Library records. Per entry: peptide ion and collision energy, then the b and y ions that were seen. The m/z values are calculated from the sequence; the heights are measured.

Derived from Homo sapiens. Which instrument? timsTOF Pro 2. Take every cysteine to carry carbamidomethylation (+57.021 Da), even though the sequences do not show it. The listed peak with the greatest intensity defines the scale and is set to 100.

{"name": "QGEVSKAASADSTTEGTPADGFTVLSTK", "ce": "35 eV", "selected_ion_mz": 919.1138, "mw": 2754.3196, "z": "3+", "x": [315.13, 335.19, 386.20, 414.20, 448.28, 465.24, 501.23, 522.75, 547.34, 568.30, 616.79, 618.83, 629.33, 647.34, 648.39, 667.32, 700.36, 711.86, 731.84, 760.35, 762.38, 771.40, 795.46, 810.87, 852.48, 858.43, 894.92, 929.47, 952.43, 967.51, 980.94, 992.97, 1038.55, 1044.50, 1105.00, 1131.53, 1135.60, 1154.53, 1171.57, 1211.07, 1221.11, 1232.58, 1236.65, 1254.59, 1293.67, 1422.71, 1462.67, 1620.73, 1624.81], "intensity": [22, 47, 15, 27, 20, 34, 29, 37, 31, 63, 20, 29, 26, 15, 58, 31, 25, 8, 53, 36, 45, 20, 8, 87, 17, 16, 15, 15, 19, 47, 38, 24, 22, 14, 15, 22, 100, 30, 66, 33, 14, 7, 20, 25, 57, 16, 24, 33, 7], "label": ["b3", "y3", "b8^2", "b4", "y4", "b10^2", "b5", "b11^2", "y5", "y11^2", "b13^2", "y12^2", "b6", "y13^2", "y6", "b14^2", "b7", "y14^2", "b15^2", "b16^2", "y15^2", "b8", "y7", "b17^2", "y8", "b9", "b19^2", "b10", "b20^2", "y9", "b21^2", "y20^2", "y10", "b11", "b23^2", "b12", "y11", "b24^2", "y24^2", "b25^2", "y25^2", "b13", "y12", "b26^2", "y13", "y14", "b15", "b17", "y16"]}

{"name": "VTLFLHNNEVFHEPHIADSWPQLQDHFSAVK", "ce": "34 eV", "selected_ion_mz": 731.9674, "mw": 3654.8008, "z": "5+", "x": [404.25, 522.78, 534.78, 551.32, 586.81, 635.33, 688.38, 803.40, 864.92, 921.46, 931.46, 939.50, 1000.01, 1044.55, 1068.55, 1171.57, 1172.61, 1194.08, 1269.66, 1626.79], "intensity": [29, 41, 66, 60, 89, 86, 66, 34, 32, 14, 29, 40, 14, 88, 100, 18, 30, 34, 45, 33], "label": ["y4", "y9^2", "b9^2", "y5", "y10^2", "y11^2", "y6", "y7", "y15^2", "y16^2", "y8", "b8", "b17^2", "y9", "b9", "y20^2", "y10", "b20^2", "y11", "b27^2"]}

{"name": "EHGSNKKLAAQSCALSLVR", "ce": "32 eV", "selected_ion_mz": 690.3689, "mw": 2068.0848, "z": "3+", "x": [447.74, 474.30, 483.26, 587.39, 644.86, 708.90, 818.46, 902.00, 905.49, 1033.55, 1104.58, 1175.62], "intensity": [40, 100, 31, 82, 75, 17, 65, 68, 57, 72, 75, 17], "label": ["b8^2", "y4", "b9^2", "y5", "y12^2", "y13^2", "y7", "y17^2", "y8", "y9", "y10", "y11"]}

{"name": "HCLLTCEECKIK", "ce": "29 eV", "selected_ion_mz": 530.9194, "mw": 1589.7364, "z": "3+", "x": [260.20, 262.64, 298.10, 313.16, 339.19, 388.29, 393.18, 411.18, 483.72, 524.26, 534.25, 548.32, 625.31, 647.33, 677.37, 785.34, 806.41, 966.44, 1043.43, 1067.49], "intensity": [25, 11, 60, 51, 27, 34, 51, 100, 12, 64, 48, 53, 71, 10, 24, 50, 25, 10, 22, 29], "label": ["y2", "b4^2", "b2", "b5^2", "y5^2", "y3", "b6^2", "b3", "y7^2", "b4", "y8^2", "y4", "b5", "y10^2", "y5", "b6", "y6", "y7", "b8", "y8"]}

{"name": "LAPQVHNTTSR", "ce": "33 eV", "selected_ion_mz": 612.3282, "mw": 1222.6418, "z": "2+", "x": [363.20, 410.24, 464.25, 578.29, 715.35, 814.42, 861.46, 942.48, 1039.53, 1049.54], "intensity": [33, 33, 100, 36, 100, 90, 33, 32, 35, 56], "label": ["y3", "b4", "y4", "y5", "y6", "y7", "b8", "y8", "y9", "b10"]}

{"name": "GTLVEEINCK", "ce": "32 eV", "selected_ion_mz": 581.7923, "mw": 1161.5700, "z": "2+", "x": [307.14, 421.19, 500.27, 663.31, 792.36], "intensity": [57, 90, 100, 20, 20], "label": ["y2", "y3", "b5", "y5", "y6"]}

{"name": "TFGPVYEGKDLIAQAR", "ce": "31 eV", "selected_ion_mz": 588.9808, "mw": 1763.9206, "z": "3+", "x": [445.25, 550.81, 558.34, 671.42, 730.40, 758.91, 786.45, 914.54, 971.56, 1100.61, 1263.67], "intensity": [14, 93, 100, 68, 40, 69, 67, 32, 39, 14, 35], "label": ["y4", "y10^2", "y5", "y6", "y13^2", "y14^2", "y7", "y8", "y9", "y10", "y11"]}

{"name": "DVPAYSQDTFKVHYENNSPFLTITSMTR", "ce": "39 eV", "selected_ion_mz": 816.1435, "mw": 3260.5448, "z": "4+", "x": [276.17, 383.19, 405.21, 407.21, 494.24, 546.26, 583.82, 595.29, 676.33, 708.37, 809.42, 876.37, 890.91, 922.50, 955.96, 1004.96, 1005.49, 1048.47, 1069.54, 1069.57, 1097.00, 1124.49, 1166.62, 1170.53], "intensity": [12, 10, 5, 25, 23, 9, 19, 100, 8, 19, 13, 11, 11, 2, 6, 2, 12, 16, 8, 9, 13, 3, 14, 13], "label": ["y2", "b4", "y7^2", "y3", "y4", "b5", "y10^2", "y5", "b12^2", "y6", "y7", "b8", "b15^2", "y8", "y16^2", "b17^2", "y17^2", "b18^2", "y18^2", "y9", "b19^2", "b10", "y10", "b20^2"]}

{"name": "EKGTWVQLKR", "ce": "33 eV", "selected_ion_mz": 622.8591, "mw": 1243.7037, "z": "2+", "x": [544.36, 602.29, 643.42, 829.50, 930.55, 987.57, 1070.60], "intensity": [63, 100, 44, 69, 83, 37, 34], "label": ["y4", "b5", "y5", "y6", "y7", "y8", "b9"]}